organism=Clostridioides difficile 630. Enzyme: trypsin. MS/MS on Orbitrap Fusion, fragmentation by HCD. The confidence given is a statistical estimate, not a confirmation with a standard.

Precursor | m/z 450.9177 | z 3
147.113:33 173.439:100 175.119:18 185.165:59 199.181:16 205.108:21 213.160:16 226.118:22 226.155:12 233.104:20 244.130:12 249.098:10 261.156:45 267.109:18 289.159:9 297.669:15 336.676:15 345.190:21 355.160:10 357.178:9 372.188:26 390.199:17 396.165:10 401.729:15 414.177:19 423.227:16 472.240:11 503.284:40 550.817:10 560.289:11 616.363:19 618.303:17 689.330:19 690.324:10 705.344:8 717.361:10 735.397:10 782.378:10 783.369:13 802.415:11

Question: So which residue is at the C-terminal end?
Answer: K, lysine.

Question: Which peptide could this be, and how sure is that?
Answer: [Acetyl]-AHKEQVIIENK [99%]

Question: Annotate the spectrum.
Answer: y(1) at 147.113; y(2) at 261.156; y(3) at 390.199; y(4) at 503.284; y(5) at 616.363; y(9)^2 at 550.817; y(2)-NH3 at 244.130; y(3)-H2O at 372.188; b(2)-H2O at 233.104; b(5)-H2O at 618.303; b(6)-H2O at 717.361; internal EQV at 357.178

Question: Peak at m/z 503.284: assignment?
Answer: The peak at m/z 503.284 belongs to y(4), i.e. the last 4 residues (IENK), charge 1+.

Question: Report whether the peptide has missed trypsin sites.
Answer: Total missed: 1 (after K3).

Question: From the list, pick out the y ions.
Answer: y1, y2, y3, y4, y5 and y9.